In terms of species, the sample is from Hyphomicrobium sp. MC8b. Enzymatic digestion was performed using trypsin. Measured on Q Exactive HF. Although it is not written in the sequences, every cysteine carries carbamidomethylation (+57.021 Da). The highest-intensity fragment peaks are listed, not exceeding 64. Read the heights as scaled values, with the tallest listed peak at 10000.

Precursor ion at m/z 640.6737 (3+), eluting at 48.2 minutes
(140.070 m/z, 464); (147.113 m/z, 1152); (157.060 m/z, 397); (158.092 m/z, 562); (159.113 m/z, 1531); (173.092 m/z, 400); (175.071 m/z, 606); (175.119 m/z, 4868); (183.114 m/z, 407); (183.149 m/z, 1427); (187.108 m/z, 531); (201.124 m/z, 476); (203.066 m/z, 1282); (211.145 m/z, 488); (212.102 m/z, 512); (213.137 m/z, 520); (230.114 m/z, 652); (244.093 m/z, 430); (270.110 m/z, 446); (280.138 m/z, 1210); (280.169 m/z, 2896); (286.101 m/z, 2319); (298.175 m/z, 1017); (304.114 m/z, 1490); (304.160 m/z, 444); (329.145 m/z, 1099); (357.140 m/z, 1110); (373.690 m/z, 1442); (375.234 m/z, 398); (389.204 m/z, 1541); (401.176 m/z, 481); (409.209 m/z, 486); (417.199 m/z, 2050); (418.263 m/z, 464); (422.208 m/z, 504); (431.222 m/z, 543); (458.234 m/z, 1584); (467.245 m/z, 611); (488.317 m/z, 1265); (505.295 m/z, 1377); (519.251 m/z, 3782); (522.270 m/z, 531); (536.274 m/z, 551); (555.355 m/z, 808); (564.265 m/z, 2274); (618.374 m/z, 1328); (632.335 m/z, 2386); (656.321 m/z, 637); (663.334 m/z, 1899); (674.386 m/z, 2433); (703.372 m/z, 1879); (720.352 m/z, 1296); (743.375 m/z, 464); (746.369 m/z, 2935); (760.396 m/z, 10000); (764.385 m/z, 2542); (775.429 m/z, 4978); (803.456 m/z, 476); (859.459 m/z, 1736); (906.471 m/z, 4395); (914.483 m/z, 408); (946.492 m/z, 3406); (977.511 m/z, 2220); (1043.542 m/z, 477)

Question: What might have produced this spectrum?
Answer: AAHHFVTPLSVGALTNER - very high, 99%

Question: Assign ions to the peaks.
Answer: y7 760.396, y1 175.119, y4 519.251, y9 946.492, b7-H2O 746.369, b7 764.385, y5 632.335, b5 564.265, b4 417.199, b6 663.334, y6 703.372, y8 859.459, a4 389.204, internal SV-CO 159.113, b7-H2O^2 373.690, internal PL-CO 183.149, b3 280.138, internal VTP 298.175, y1-NH3 158.092, a5 536.274, b8^2 431.222, b10-H2O^2 522.270, internal SV 187.108, internal PL 211.145, y3-NH3 401.176, b10-H2O 1043.542, internal VT 201.124, y7-NH3 743.375, y2 304.160, internal NE 244.093, internal VT-H2O 183.114

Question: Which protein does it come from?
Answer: Coenzyme A biosynthesis bifunctional protein CoaBC (coaBC, A0A1I7NTH1, Hyphomicrobium facile), residues 41 to 58.

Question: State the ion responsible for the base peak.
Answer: The identity of the m/z 760.396 peak is y7: the last 7 residues (GALTNER), charge 1+.